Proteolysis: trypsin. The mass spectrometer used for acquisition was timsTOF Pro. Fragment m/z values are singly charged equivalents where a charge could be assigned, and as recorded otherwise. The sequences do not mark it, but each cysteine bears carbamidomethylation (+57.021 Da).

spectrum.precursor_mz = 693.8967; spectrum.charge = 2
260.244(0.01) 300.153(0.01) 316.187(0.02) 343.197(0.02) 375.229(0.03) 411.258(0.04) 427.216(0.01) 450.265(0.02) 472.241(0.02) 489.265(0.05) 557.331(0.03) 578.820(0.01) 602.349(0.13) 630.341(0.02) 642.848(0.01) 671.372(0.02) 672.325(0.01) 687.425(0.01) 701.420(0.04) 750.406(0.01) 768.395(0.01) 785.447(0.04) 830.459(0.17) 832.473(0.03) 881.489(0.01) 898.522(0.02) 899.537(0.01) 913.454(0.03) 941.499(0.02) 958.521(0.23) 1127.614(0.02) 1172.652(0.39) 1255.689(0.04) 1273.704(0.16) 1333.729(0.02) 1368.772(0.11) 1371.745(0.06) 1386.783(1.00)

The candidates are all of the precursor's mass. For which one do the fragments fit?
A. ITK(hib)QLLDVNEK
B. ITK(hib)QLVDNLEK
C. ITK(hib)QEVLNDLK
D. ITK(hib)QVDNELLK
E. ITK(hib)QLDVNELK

The peptide is ITK(hib)QEVLNDLK (C). The matched b and y ions number 7 for A, 5 for B, 12 for C, 6 for D and 8 for E.

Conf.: 90%
Assignments: [(316.187, "int. TK(hib)"), (343.197, "int. K(hib)Q"), (375.229, "y3"), (411.258, "b3-H2O"), (472.241, "y4-NH3"), (489.265, "y4"), (557.331, "b4"), (602.349, "y5"), (701.420, "y6"), (785.447, "b6"), (830.459, "y7"), (881.489, "b7-NH3"), (898.522, "b7"), (941.499, "y8-NH3"), (958.521, "y8"), (1127.614, "b9"), (1172.652, "y9"), (1255.689, "y10-H2O"), (1273.704, "y10"), (1386.783, "precursor")]